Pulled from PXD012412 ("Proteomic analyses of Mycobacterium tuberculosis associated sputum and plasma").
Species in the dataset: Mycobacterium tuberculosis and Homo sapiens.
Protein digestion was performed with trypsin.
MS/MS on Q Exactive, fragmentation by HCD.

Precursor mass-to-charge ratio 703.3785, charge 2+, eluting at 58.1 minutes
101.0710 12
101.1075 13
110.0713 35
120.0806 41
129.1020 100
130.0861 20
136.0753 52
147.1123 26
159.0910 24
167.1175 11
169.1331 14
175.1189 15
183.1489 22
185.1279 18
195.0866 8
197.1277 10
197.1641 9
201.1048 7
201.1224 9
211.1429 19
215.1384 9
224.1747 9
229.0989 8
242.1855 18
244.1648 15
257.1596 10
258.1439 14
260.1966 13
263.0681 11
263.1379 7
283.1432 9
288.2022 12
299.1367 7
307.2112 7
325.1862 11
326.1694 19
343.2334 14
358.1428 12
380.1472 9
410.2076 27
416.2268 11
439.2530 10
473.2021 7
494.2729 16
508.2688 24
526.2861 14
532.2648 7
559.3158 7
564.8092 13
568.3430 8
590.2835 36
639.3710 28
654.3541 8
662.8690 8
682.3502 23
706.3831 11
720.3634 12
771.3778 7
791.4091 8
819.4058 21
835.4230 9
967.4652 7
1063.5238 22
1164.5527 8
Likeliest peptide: KLTPMEFGNLQK
Assignment confidence: secure
Could also be: none
Elemental formula: C63H104N16O18S; Theoretical neutral mass: 1404.7435 Da; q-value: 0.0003; Neutral mass: 1404.742 Da; Stretches of unproven order: K1-L2, P4-M5, G8-Q11
Peak assignments:
101.0710 12 imm. Q
101.1075 13 a1
110.0713 35 ?
120.0806 41 imm. F
129.1020 100 y1-H2O
130.0861 20 y1-NH3
136.0753 52 ?
147.1123 26 y1
159.0910 24 ?
167.1175 11 ?
169.1331 14 ?
175.1189 15 ?
183.1489 22 ?
185.1279 18 ?
195.0866 8 ?
197.1277 10 ?
197.1641 9 ?
201.1048 7 ?
201.1224 9 ?
211.1429 19 ?
215.1384 9 ?
224.1747 9 b2-H2O
229.0989 8 ?
242.1855 18 b2
244.1648 15 ?
257.1596 10 y2-H2O
258.1439 14 y2-NH3
260.1966 13 ?
263.0681 11 ?
263.1379 7 ?
283.1432 9 ?
288.2022 12 ?
299.1367 7 ?
307.2112 7 ?
325.1862 11 ?
326.1694 19 ?
343.2334 14 b3
358.1428 12 internal PME
380.1472 9 ?
410.2076 27 ?
416.2268 11 ?
439.2530 10 ?
473.2021 7 ?
494.2729 16 ?
508.2688 24 ?
526.2861 14 ?
532.2648 7 y9²⁺
559.3158 7 y5
564.8092 13 ?
568.3430 8 ?
590.2835 36 ?
639.3710 28 ?
654.3541 8 ?
662.8690 8 ?
682.3502 23 b6-H2O
706.3831 11 y6
720.3634 12 ?
771.3778 7 ?
791.4091 8 ?
819.4058 21 ?
835.4230 9 y7
967.4652 7 ?
1063.5238 22 y9
1164.5527 8 y10